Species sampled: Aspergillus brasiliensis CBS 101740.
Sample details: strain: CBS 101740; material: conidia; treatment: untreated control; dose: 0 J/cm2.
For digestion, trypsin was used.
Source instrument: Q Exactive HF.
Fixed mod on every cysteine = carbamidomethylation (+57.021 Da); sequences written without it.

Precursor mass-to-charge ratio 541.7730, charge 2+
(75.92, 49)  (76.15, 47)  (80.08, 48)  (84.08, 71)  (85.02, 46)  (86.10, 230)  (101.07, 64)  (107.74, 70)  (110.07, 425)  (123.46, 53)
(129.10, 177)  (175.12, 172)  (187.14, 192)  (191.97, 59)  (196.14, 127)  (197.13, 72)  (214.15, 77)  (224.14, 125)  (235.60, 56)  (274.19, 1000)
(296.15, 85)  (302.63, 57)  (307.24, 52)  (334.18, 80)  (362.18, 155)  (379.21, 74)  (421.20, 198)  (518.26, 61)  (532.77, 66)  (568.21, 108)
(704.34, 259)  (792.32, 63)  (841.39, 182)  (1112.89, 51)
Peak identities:
175.12 y1
274.19 y2
518.26 y4
704.34 y5
841.39 y6
421.20 y6 2+
379.21 b3
224.14 b2-H2O
362.18 b3-NH3
792.32 b6-NH3
101.07 a1
214.15 a2
532.77 prec-H2O 2+
568.21 internal-HWED
86.10 L/I immonium
110.07 H immonium
Likeliest peptide: QLHWEDVR
Confidence: high
Modifications: none | Monoisotopic mass: 1081.5305 Da | Matched intensity: 70% | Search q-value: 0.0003 | Protein's organism: Aspergillus brasiliensis | Neutral mass: 1081.531 Da